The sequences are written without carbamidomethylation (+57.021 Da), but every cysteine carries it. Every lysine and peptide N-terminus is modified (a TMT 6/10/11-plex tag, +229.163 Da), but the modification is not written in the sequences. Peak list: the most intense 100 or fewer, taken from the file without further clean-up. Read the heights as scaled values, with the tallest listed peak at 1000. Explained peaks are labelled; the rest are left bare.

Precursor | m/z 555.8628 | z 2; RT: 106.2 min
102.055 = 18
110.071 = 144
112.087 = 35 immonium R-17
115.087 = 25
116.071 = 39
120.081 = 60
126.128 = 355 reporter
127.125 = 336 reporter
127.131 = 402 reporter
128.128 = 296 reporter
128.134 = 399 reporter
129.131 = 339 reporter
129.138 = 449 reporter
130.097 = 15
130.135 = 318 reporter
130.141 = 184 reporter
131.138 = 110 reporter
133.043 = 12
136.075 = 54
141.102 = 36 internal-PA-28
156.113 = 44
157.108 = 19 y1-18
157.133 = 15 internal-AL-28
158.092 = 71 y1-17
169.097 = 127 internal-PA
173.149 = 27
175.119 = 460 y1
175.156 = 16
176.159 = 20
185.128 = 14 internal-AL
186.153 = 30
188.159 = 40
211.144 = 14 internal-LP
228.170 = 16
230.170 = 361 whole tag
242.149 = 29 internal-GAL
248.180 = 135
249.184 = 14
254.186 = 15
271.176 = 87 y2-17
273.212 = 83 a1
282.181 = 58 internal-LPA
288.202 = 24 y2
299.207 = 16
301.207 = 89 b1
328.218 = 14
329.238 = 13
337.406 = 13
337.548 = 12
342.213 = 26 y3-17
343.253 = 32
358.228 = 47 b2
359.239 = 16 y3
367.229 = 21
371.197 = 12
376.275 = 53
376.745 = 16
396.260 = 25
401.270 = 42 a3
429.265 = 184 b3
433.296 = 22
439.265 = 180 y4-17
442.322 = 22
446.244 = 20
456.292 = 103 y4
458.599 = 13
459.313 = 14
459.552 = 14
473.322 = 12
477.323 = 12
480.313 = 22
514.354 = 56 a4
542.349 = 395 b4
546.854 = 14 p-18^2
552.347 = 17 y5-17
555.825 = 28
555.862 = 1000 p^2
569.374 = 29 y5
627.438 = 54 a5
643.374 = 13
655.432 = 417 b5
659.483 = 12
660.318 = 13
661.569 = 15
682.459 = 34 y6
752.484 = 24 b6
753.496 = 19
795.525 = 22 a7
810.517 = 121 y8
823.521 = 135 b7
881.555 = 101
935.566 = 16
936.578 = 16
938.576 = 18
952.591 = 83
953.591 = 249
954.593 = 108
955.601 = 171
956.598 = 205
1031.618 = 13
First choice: AGALLPAIR
Confidence in the match: 99%
PTMs: only the fixed ones
Molecular formula: C48[13C]4H92N13[15N]O12
Error: -1.2 ppm
Explained intensity: 78%
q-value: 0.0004
Precursor neutral mass: 1109.711 Da

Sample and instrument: In terms of species, the sample is from Mus musculus. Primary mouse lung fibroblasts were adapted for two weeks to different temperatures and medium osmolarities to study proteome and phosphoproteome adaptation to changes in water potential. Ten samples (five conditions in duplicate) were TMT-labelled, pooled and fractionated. The sample was digested using trypsin. Spectra from Q Exactive, fragmentation method HCD.